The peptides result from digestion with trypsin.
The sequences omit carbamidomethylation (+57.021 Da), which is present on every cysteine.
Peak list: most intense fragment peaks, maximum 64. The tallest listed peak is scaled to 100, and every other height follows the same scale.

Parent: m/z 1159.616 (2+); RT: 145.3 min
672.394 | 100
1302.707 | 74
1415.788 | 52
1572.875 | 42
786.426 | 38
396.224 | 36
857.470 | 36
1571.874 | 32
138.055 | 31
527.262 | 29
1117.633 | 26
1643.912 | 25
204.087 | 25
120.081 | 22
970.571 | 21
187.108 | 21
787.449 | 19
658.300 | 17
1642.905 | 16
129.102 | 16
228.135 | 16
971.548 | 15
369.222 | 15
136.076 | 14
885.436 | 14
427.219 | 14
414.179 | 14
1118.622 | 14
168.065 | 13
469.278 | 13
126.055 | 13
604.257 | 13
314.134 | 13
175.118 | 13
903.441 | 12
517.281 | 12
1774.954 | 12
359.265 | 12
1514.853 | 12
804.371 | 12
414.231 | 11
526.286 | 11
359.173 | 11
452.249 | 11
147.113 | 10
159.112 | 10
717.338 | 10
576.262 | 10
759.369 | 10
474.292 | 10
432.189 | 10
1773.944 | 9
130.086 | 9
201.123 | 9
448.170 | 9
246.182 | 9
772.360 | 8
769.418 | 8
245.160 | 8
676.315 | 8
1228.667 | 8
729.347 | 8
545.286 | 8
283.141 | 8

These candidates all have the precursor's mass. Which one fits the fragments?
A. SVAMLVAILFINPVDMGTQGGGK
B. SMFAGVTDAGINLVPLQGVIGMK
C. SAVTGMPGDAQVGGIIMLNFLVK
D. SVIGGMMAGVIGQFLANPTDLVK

The peptide is SVIGGMMAGVIGQFLANPTDLVK (D). How many b and y ions does each candidate match? 2 for A, 1 for B, 3 for C and 20 for D.

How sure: 99%
Annotation:
672.394	y6
1302.707	y12
1415.788	y13
1572.875	y15 M+1
786.426	y7
396.224	b5-H2O
857.470	y8
1571.874	y15
527.262	b6-H2O
1117.633	y10
1643.912	y16 M+1
120.081	imm. F
970.571	y9
187.108	b2
658.300	b7-H2O
1642.905	y16
129.102	y1-H2O
228.135	internal-IGG
885.436	b10-H2O
427.219	internal-PTDL
314.134	internal-PTD
903.441	b10
1774.954	y17 M+1
359.265	y3
1514.853	y14
804.371	b9
414.231	b5
526.286	internal-PTDLV
359.173	internal-IGGM
147.113	y1
159.112	a2
474.292	y4
1773.944	y17
130.086	y1-NH3
246.182	y2
769.418	y7-NH3
676.315	b7
1228.667	y11-NH3
729.347	b8-H2O
283.141	internal-ANP